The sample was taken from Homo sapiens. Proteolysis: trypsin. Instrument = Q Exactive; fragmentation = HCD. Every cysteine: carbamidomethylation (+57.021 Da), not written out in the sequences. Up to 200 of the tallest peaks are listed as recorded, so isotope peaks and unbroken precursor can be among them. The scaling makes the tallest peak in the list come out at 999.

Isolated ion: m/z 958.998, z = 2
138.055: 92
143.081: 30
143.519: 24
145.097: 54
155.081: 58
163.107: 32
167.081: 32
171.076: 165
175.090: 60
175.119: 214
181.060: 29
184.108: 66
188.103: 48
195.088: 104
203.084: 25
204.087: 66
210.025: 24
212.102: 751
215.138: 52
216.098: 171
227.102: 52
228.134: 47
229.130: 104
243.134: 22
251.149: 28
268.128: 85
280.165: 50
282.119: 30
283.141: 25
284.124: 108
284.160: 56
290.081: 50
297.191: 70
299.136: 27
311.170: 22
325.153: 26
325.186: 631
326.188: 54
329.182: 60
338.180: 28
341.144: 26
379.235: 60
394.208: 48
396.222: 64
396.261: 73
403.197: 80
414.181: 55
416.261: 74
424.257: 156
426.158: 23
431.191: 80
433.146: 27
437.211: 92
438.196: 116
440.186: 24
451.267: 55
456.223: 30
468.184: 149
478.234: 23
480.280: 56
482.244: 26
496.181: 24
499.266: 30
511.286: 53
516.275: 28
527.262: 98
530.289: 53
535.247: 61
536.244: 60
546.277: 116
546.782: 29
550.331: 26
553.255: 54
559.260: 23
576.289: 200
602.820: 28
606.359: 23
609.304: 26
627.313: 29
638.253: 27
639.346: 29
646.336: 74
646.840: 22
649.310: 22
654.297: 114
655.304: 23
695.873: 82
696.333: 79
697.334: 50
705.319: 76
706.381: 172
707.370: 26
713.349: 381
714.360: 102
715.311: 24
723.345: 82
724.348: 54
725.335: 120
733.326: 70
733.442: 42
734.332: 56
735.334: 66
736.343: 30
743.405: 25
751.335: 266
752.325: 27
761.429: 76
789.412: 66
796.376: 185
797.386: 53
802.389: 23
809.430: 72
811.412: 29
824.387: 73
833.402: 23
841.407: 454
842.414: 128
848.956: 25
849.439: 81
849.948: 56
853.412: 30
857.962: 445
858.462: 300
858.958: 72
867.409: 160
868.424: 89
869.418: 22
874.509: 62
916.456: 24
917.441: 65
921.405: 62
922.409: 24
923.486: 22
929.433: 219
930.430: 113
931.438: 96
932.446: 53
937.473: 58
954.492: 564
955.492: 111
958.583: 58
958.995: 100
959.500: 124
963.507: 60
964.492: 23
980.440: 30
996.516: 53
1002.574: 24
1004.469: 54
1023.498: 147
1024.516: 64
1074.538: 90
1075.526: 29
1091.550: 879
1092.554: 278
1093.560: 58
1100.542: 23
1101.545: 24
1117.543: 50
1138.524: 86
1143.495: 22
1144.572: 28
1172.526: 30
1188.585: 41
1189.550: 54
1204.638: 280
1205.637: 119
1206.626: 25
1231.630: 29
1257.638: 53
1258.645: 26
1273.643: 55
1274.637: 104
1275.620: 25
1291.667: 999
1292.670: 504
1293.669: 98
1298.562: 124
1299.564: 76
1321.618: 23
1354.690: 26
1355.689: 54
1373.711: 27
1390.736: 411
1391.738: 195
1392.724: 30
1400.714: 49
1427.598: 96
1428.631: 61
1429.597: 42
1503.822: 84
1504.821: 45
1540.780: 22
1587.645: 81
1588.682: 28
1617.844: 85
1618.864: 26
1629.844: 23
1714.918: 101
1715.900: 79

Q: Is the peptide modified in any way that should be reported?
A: Nope.

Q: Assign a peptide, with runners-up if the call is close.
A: {"AMPNLVSLHLQHCQIR": 0.99}

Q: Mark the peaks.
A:
a2	175.09
y1	175.12
int. PN-CO	184.11
b2	203.08
int. PN	212.10
int. NL	228.13
int. LH	251.15
int. PNL	325.19
int. PNL isotope	326.19
int. SLH	338.18
b4	414.18
y3	416.26
int. PNLV	424.26
int. QHC	426.16
int. SLHL	451.27
a5	499.27
int. PNLVS	511.29
b5	527.26
b10-NH3²⁺	530.29
y8²⁺	546.28
y8²⁺ isotope	546.78
y4-NH3	559.26
y4	576.29
b6-NH3	609.30
y10²⁺	646.34
y10²⁺ isotope	646.84
y11²⁺	695.87
b7-NH3	696.33
b7-NH3 isotope	697.33
y5	713.35
y12-H2O²⁺	743.41
y13²⁺	809.43
y6-NH3	824.39
y6	841.41
y6 isotope	842.41
y14-H2O²⁺	848.96
y14-NH3²⁺	849.44
y14-NH3²⁺ isotope	849.95
y14²⁺	857.96
y14²⁺ isotope	858.46
y14²⁺ 2nd isotope	858.96
y15²⁺	923.49
y7-NH3	937.47
y7	954.49
y7 isotope	955.49
parent²⁺	959.00
parent²⁺ isotope	959.50
b9	963.51
y8	1091.55
y8 isotope	1092.55
y8 2nd isotope	1093.56
b11	1204.64
b11 isotope	1205.64
y10-H2O	1273.64
y10-NH3	1274.64
y10	1291.67
y10 isotope	1292.67
y10 2nd isotope	1293.67
y11-NH3	1373.71
y11	1390.74
y11 isotope	1391.74
y12	1503.82
y12 isotope	1504.82
y13	1617.84
y14	1714.92

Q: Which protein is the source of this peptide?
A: Chondroadherin (CHAD, O15335), residues 73 to 88.

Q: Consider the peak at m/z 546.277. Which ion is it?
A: m/z 546.277 is labelled y8²⁺, which refers to the last 8 residues (HLQHCQIR), charge 2+.

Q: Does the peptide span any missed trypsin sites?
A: There are none.

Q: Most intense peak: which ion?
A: m/z: 1291.667 | Ion: y10 | Description: the last 10 residues (SLHLQHCQIR), charge 1+